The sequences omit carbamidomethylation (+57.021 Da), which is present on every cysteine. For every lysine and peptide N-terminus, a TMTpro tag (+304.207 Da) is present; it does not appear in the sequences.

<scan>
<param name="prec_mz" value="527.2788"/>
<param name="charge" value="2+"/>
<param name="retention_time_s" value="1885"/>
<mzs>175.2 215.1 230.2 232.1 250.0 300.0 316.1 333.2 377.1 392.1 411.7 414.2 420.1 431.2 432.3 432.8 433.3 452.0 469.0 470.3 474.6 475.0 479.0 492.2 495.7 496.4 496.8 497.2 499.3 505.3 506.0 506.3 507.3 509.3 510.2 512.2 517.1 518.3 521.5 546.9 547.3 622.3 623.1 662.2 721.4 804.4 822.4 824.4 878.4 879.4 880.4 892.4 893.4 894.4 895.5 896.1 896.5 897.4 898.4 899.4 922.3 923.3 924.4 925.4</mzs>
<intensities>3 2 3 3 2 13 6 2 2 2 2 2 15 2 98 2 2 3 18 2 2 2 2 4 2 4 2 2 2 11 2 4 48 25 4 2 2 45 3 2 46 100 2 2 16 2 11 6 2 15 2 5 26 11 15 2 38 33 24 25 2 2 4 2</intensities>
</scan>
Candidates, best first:
  SDDVTGR, near certain
Matched intensity: 53% | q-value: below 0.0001 | From protein: DNA-directed RNA polymerase subunit beta (rpoB, A0A291QE99) | Residues: 1078-1084 | Protein's organism: Streptomyces formicae | Order not shown by the fragments: none
Peak annotations:
175.2  y1
232.1  y2
333.2  y3
432.3  y4
547.3  y5
392.1  b1
507.3  b2
622.3  b3
721.4  b4
822.4  b5
879.4  b6
215.1  y2-NH3
316.1  y3-NH3
804.4  b5-H2O
518.3  precursor-H2O^2
880.4  b6 iso1

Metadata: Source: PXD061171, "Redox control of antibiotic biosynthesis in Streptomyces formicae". Material from Streptomyces formicae was analysed. Sample conditions: material: whole-cell biomass; medium: SFM agar; time: 5 days growth. The proteins underwent trypsin digestion. Fragment spectra were generated by CID and measured on Orbitrap Eclipse. The fragment scans are low resolution (about ±0.5 m/z).